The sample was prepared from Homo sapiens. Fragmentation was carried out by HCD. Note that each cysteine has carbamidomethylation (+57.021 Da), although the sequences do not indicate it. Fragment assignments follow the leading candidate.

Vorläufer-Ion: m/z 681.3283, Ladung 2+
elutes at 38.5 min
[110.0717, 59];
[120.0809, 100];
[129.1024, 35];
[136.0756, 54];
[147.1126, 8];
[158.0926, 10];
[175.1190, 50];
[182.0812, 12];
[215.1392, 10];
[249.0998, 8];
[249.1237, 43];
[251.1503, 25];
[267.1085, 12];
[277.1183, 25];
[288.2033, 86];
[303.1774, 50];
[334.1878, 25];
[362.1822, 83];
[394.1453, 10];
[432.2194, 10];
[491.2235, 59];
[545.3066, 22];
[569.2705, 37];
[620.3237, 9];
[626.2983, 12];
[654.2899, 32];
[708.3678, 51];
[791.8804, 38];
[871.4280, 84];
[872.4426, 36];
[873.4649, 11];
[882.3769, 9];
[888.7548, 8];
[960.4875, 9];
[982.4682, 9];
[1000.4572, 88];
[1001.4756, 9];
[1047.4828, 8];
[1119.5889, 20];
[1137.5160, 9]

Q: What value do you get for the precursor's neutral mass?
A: It comes to 1360.642 Da, via (m/z − 1.00728) × 2.

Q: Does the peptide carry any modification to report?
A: Yes. Mods: cyclisation to pyroglutamate on the N-terminus.

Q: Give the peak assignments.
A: y1 +R at 175.1190 | y2 +Q at 303.1774 | y3 +E at 432.2194 | y4 +L at 545.3066 | y5 +Y at 708.3678 | y6 +Y at 871.4280 | y8++ +HE at 569.2705 | b3 +[Gln->pyro-Glu]-QIH at 362.1822 | b4 +E at 491.2235 | b5 +Y at 654.2899 | y1-NH3 at 158.0926 | y7-H2O at 982.4682 | a3 at 334.1878 | int. HE-H2O at 249.0998 | int. IH at 251.1503 | int. HE at 267.1085 | H immonium at 110.0717 | Y immonium at 136.0756

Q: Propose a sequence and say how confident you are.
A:
- [Gln->pyro-Glu]-QIHEYYLEQR (near certain)

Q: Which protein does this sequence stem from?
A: Testis-specific Y-encoded-like protein 6 (TSPYL6, Q8N831), residues 232 to 241.

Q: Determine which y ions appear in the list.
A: y1, y2, y3, y4, y5, y6 and y8.

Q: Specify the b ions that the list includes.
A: b3, b4 and b5.